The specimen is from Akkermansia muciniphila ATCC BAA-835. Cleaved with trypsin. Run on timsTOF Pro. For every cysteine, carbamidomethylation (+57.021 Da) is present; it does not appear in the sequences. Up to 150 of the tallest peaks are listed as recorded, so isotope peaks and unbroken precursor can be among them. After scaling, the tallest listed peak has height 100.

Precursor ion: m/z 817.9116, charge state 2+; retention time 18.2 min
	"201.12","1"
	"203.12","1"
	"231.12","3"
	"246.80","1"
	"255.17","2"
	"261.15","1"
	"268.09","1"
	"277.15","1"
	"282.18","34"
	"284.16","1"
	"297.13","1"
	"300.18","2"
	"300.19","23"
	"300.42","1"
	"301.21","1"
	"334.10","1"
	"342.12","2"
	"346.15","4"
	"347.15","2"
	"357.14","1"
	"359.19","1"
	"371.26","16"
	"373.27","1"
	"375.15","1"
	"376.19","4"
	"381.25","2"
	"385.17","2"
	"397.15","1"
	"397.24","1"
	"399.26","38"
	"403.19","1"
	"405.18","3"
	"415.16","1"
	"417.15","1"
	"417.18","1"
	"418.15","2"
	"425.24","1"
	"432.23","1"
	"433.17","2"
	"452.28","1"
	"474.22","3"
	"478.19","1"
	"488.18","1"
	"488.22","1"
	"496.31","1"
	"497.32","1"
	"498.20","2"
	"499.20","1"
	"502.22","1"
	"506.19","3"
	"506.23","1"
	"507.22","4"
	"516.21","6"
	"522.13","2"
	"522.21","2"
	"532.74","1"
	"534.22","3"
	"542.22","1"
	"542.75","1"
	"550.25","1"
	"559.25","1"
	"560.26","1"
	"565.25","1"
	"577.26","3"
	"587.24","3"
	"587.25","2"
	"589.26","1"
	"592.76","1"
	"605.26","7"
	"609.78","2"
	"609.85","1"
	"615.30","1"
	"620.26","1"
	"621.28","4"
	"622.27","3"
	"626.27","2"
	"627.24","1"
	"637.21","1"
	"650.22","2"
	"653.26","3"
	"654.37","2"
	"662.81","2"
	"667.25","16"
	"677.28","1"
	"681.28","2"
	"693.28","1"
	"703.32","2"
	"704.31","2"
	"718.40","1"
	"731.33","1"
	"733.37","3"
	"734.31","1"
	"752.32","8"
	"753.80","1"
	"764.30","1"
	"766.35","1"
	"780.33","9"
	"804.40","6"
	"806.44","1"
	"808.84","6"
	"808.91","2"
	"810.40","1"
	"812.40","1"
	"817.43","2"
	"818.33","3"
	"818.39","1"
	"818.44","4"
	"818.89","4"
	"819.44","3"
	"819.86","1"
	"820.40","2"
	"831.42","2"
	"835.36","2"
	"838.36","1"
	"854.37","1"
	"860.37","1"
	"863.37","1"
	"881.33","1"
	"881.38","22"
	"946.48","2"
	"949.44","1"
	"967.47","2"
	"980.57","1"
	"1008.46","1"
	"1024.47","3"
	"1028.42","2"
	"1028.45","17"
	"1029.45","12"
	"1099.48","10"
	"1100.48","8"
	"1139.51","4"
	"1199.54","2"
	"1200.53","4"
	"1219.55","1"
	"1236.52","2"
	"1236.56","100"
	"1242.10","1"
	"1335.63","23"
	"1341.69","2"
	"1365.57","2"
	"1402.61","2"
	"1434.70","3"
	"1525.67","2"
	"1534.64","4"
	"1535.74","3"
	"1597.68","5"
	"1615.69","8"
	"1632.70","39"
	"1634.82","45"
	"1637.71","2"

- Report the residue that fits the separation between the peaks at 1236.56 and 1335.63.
  The gap equals 99.07 and corresponds to valine (V), which has a residue mass of 99.07.

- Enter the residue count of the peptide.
  The peptide is 15 residues long.

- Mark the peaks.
  201.12 is b2; 282.18 is b3-H2O; 300.19 is b3; 371.26 is a4; 381.25 is b4-H2O; 397.24 is TVVP internal; 399.26 is b4; 488.22 is y4-H2O; 496.31 is b5; 506.23 is y4; 609.78 is y11-H2O(2+); 733.37 is y6; 804.40 is y7; 808.91 is parent-H2O(2+); 831.42 is b8; 949.44 is y8-H2O; 967.47 is y8; 1024.47 is y9; 1139.51 is y10; 1219.55 is y11-NH3; 1236.56 is y11; 1335.63 is y12; 1434.70 is y13; 1535.74 is y14; 1634.82 is parent

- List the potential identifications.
  1. VTVVPDGYAINEAMR [99%]
Likely also present: VMDSTAFTLCMDNK [z=2] - 231.12 is b2; 261.15 is y2; 433.17 is b4; 507.22 is y4; 534.22 is b5; 605.26 is b6; 667.25 is y5; 752.32 is b7; 780.33 is y6; 881.38 is y7; 1028.45 is y8; 1099.48 is y9; 1200.53 is y10